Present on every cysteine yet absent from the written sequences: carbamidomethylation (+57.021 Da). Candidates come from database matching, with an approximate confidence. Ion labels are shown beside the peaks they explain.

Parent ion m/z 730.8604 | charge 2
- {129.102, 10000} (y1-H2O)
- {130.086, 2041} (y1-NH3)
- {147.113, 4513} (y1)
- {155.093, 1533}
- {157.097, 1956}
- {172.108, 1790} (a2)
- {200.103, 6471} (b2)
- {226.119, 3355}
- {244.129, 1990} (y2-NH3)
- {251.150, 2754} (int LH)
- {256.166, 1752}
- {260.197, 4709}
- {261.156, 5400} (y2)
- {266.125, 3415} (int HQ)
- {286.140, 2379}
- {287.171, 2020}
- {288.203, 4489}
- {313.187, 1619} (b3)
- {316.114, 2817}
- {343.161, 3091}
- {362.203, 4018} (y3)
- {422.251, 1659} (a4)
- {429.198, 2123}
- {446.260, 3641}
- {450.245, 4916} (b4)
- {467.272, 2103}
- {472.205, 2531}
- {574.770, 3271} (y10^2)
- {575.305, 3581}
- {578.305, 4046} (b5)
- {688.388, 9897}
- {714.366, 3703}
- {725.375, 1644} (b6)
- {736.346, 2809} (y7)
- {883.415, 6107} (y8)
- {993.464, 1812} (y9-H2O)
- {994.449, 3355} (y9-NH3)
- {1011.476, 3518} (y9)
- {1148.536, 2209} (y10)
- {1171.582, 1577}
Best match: (carb)-GVLHQFSGTETNK
P(correct): 99%
Elemental formula: C62H97N19O22
Precursor error: +0.5 ppm
Share of listed intensity explained: 58%
Bond coverage: 8 of 12
Protein: Adenylate kinase 4, mitochondrial (AK4, P27144)
Taxon: Homo sapiens
Order taken from the database: G1-V2, S7-E10

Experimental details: Species of origin: Homo sapiens. Conditions of this sample: clinical group: histologically normal; time: adult; material: monocytes; extract: basic reversed-phase peptide fractionation; method: basic reversed-phase fractionation, LTQ Orbitrap Elite; fraction: 10. Protease used: trypsin. The spectra were recorded with HCD fragmentation.